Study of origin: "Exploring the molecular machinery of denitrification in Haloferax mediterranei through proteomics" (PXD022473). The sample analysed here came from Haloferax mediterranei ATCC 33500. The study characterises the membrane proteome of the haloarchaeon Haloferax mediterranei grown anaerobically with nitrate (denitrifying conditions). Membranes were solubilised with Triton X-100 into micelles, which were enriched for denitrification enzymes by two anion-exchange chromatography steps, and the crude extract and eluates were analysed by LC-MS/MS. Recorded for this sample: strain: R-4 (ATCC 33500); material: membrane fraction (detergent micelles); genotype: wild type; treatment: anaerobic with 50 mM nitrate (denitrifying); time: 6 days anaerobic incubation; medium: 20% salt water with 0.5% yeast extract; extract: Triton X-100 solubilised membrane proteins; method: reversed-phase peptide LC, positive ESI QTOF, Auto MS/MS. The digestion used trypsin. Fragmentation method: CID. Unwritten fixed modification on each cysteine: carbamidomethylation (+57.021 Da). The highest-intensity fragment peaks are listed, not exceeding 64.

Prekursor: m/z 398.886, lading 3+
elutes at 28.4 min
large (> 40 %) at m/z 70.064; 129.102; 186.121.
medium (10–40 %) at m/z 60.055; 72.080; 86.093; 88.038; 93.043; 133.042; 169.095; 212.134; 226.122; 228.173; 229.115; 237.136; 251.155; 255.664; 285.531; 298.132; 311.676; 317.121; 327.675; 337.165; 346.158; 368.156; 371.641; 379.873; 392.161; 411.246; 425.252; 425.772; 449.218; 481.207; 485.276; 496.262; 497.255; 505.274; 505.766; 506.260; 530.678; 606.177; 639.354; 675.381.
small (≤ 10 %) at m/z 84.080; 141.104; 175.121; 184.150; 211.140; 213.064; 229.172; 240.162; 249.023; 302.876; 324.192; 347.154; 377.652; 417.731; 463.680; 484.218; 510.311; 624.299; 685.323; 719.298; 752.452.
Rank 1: GKCPLEVHVR (prob. 99%)
Mods: only the fixed ones | Elemental formula: C51H87N17O14S | Calculated monoisotopic mass: 1193.6339 Da | Share of listed intensity explained: 35% | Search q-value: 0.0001 | From protein: Dimethyl sulfoxide reductase (dmsA, I3R6N6) | Species: Haloferax mediterranei | Precursor neutral mass: 1193.636 Da | Residues the ladder does not order: G1-K2, H8-V9
Annotated peaks: 70.064 immonium P, 186.121 b2, 505.274 y8(2+), 425.252 y7(2+), 72.080 immonium V, 411.246 y3, 346.158 b3, 86.093 immonium L/I, 496.262 y8-18(2+), 255.664 y4(2+), 639.354 y5, 169.095 b2-17, 675.381 internal-PLEVHV, 84.080 immonium K-17, 510.311 y4, 175.121 y1, 752.452 y6, 685.323 b6